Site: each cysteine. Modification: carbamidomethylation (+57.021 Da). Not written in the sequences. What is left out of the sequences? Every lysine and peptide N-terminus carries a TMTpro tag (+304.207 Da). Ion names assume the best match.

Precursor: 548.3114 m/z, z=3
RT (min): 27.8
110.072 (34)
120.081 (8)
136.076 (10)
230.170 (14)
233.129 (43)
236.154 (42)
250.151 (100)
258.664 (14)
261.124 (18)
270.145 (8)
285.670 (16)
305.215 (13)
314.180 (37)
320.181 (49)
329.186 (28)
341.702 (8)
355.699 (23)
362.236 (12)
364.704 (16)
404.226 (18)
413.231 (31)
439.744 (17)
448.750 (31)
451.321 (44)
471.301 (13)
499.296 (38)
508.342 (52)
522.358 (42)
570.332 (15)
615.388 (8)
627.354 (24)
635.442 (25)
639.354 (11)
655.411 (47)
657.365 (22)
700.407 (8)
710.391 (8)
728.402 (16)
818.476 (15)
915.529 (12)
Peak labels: 451.321 (y1 +K) | 508.342 (y2 +G) | 655.411 (y3 +F) | 818.476 (y4 +Y) | 915.529 (y5 +P) | 362.236 (b1 +G) | 499.296 (b2 +H) | 250.151 (b2^2) | 570.332 (b3 +A) | 285.670 (b3^2) | 657.365 (b4 +S) | 329.186 (b4^2) | 728.402 (b5 +A) | 364.704 (b5^2) | 413.231 (b6^2 +P) | 639.354 (b4-H2O) | 320.181 (b4-H2O^2) | 710.391 (b5-H2O) | 355.699 (b5-H2O^2) | 404.226 (b6-H2O^2) | 471.301 (a2) | 700.407 (a5) | 233.129 (internal PY-CO) | 261.124 (internal PY) | 110.072 (imm(H)) | 120.081 (imm(F)) | 136.076 (imm(Y)) | 305.215 (intact tag)
Rank 1: GHASAPYFGK [99%]
Modifications: only the fixed ones
Calculated mass: 1641.9124 Da
Precursor error: -0.0 ppm
Matched intensity: 73%
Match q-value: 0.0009
Residues the ladder does not order: none

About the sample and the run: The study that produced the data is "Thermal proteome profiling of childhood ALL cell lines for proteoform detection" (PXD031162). The sample was obtained from Homo sapiens. Recorded for this sample: material: cells; health: childhood B cell precursor acute lymphoblastic leukemia; extract: soluble protein after heat treatment; fraction: 57. Enzyme used for proteolysis: trypsin. Instrument and fragmentation method: Q Exactive HF, HCD.